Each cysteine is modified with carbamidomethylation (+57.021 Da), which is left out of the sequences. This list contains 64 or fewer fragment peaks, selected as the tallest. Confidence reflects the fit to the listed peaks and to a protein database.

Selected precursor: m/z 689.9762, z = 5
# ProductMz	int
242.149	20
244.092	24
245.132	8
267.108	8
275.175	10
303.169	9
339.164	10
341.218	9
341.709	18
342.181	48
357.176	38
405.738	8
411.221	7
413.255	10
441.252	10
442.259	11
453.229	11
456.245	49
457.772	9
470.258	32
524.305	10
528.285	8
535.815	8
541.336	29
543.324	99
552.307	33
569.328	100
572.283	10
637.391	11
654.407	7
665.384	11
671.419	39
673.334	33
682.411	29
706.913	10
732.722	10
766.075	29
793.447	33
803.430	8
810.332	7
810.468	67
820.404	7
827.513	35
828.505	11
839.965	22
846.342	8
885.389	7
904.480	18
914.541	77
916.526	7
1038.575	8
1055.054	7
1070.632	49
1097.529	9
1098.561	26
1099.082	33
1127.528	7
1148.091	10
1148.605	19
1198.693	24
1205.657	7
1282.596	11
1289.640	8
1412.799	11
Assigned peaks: 242.15 (internal-LQ), 244.09 (internal-EN), 245.13 (internal-MI), 267.11 (internal-EH), 339.16 (internal-LEN-H2O), 341.22 (internal-NIL), 357.18 (internal-LEN), 405.74 (y8-NH3++), 441.25 (internal-PMIV), 456.25 (b4), 457.77 (y9++), 470.26 (internal-LENI), 528.29 (internal-PMIVS), 535.82 (y11++), 541.34 (a5), 543.32 (y5), 552.31 (b5-NH3), 569.33 (b5), 665.38 (b6-NH3), 671.42 (y6), 682.41 (b6), 706.91 (y14++), 732.72 (y21+++), 793.45 (b7-NH3), 803.43 (y23+++), 810.47 (b7), 827.51 (y8), 839.97 (y16++), 904.48 (y17++), 914.54 (y9), 1038.58 (b9), 1055.05 (y20++), 1070.63 (y11), 1098.56 (y21++), 1148.09 (y22++), 1198.69 (y12), 1412.80 (y14)
Top candidate: VLENILQPMIVSGMLEHETIQGVSGVKPTGLR (99%)
Elemental formula: C151H257N41O46S2
Calculated mass: 3444.8473 Da
Error: -0.8 ppm
Bonds covered: 17 of 31
Protein's organism: Mus musculus
Measured neutral mass: 3444.845 Da
Stretches of unproven order: V1-N4, P8-M9, G13-L15, H17-E18, T19-I20, G22-V23, G25-V26, P28-R32

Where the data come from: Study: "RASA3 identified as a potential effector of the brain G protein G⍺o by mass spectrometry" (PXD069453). This one is from Mus musculus. Sample conditions: material: whole brain lysate immunoprecipitate; treatment: anti-Gαo IP, GDP; dose: 100 µM nucleotide; extract: gel plug in-gel tryptic digest. Protease for the digest: trypsin. Mass spectrometer: Q Exactive Plus.